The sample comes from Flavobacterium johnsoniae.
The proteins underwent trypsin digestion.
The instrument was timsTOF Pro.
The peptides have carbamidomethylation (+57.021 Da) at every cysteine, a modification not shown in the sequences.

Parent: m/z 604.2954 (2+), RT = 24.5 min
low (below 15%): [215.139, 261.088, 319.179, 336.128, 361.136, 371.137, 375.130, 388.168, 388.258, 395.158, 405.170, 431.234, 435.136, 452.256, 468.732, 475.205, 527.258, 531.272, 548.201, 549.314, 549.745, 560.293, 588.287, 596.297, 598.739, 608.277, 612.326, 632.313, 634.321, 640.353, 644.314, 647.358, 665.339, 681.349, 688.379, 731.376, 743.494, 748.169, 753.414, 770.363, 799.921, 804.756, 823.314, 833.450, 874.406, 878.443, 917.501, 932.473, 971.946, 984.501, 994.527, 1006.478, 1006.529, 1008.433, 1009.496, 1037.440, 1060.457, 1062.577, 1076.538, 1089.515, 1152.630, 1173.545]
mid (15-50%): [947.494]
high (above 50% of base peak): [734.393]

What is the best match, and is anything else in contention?
MENVSCVQIK
How sure: 0.99
Runners-up: n/a

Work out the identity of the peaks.
388.258 = y3, 647.358 = y5, 734.393 = y6, 833.450 = y7, 947.494 = y8, 1076.538 = y9, 261.088 = b2, 375.130 = b3

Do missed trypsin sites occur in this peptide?
Count: 0.